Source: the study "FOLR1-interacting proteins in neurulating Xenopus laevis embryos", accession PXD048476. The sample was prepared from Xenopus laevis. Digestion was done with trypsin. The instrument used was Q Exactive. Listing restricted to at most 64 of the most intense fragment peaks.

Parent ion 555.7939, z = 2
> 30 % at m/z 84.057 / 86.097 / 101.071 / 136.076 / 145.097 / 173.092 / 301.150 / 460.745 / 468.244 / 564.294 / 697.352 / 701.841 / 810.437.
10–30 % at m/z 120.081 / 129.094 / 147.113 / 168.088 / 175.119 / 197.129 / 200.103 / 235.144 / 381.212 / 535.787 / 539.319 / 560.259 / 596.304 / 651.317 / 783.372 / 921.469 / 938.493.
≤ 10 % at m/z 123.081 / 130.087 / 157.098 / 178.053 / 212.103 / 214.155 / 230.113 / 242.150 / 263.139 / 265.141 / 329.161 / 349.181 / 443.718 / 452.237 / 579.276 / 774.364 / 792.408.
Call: TAQLTQSFSK (99%)
Elemental formula: C48H79N13O17; Theoretical neutral mass: 1109.5717 Da; Matched intensity: 64%; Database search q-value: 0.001; Stretches of unproven order: T1-A2, F8-S9
Peak labels: 86.097 -> L/I immonium; 101.071 -> Q immonium; 120.081 -> F immonium; 130.087 -> y1-NH3; 145.097 -> a2; 147.113 -> y1; 173.092 -> b2; 200.103 -> int(AQ); 212.103 -> int(TQ-H2O); 214.155 -> int(QL-CO); 230.113 -> int(TQ); 242.150 -> int(QL); 301.150 -> b3; 349.181 -> y6 2+; 381.212 -> y3; 460.745 -> y8-H2O 2+; 468.244 -> y4; 579.276 -> y5-NH3; 596.304 -> y5; 697.352 -> y6; 810.437 -> y7; 921.469 -> y8-NH3; 938.493 -> y8